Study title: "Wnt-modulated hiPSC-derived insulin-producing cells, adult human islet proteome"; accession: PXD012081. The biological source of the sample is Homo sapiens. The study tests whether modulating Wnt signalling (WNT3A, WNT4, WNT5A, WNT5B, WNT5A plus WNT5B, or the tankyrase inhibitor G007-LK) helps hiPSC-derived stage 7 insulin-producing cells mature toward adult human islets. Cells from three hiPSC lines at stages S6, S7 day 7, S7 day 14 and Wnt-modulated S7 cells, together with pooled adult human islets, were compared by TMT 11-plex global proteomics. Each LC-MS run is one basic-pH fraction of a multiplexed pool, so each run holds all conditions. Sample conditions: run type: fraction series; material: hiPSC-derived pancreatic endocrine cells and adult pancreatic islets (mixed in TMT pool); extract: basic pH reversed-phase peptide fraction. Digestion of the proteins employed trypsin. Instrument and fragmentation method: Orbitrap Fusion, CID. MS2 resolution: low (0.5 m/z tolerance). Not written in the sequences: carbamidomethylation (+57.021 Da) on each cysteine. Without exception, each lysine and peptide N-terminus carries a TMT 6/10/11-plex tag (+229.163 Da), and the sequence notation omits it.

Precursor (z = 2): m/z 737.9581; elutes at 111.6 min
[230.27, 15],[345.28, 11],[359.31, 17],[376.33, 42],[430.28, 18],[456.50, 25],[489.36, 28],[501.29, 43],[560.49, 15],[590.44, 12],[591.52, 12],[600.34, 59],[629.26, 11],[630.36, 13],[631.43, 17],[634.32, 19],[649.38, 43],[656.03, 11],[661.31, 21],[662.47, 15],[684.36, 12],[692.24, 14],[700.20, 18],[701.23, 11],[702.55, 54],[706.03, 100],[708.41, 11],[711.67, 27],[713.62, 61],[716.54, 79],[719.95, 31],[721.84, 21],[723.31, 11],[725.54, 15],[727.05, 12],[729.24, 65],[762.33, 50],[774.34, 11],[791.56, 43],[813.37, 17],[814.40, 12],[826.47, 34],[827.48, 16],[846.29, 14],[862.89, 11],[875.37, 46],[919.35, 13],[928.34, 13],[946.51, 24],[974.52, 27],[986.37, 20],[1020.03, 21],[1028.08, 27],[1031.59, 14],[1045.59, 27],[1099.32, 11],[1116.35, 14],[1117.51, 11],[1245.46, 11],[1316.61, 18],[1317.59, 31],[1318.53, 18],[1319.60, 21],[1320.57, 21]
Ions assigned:
376.33: y1
489.36: y2
649.38: y3
762.33: y4
875.37: y5
974.52: y6
1045.59: y7
430.28: b2
501.29: b3
600.34: b4
713.62: b5
826.47: b6
986.37: b7
631.43: y3-H2O
359.31: b1 or y1-NH3
729.24: precursor-H2O++
827.48: b6 iso1
Putative IDs:
  EAAVIICIK (near certain)
Mods: only the fixed ones
Bonds covered: 7 of 8
Protein: Telomeric repeat-binding factor 2 (TERF2, Q15554)
Precursor neutral mass: 1473.902 Da